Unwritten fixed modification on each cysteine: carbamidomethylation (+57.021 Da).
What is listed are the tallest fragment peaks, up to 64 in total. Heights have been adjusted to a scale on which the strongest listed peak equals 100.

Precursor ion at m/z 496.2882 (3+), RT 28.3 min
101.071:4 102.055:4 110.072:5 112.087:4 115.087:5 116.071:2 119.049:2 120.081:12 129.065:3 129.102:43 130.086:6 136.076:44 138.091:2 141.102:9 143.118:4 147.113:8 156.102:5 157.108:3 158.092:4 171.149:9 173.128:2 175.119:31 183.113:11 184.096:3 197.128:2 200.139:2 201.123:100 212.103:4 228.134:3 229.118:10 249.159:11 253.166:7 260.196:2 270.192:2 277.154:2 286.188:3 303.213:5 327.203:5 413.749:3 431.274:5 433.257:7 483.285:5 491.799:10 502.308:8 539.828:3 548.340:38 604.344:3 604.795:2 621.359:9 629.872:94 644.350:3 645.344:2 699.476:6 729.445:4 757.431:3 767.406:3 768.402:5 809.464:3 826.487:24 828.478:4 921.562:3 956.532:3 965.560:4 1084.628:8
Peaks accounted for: 101.07 = imm(Q) | 112.09 = imm(R-NH3) | 136.08 = imm(Y) | 157.11 = y1-H2O+ | 158.09 = y1-NH3+ | 175.12 = y1+ | 200.14 = int. NI-CO | 201.12 = a2+ | 212.10 = int. PN | 228.13 = int. NI | 229.12 = b2+ | 249.16 = int. LY-CO | 270.19 = int. IR | 277.15 = int. LY | 286.19 = y2-NH3+ | 303.21 = y2+ | 413.75 = y7++ | 431.27 = y3+ | 433.26 = int. YIR | 483.29 = y8-NH3++ | 491.80 = y8++ | 502.31 = y4+ | 539.83 = y9-NH3++ | 548.34 = y9++ | 621.36 = y10-NH3++ | 629.87 = y10++ | 809.46 = y7-NH3+ | 826.49 = y7+ | 965.56 = y8-NH3+
Candidate: DLYIRPNIAQKR (near certain, 99%)
Elemental formula: C66H111N21O18
Calculated monoisotopic mass: 1485.8416 Da
Precursor error: +0.8 ppm
Matched intensity: 69%
Bond coverage: 8 of 11
Source protein: FACT complex subunit SPT16 (SUPT16H, Q9Y5B9)
Species: Homo sapiens
Precursor neutral mass: 1485.843 Da
Order taken from the database: D1-L2, P6-I8

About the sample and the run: The sample is from Homo sapiens. Digest: trypsin. Peptides were fragmented with HCD.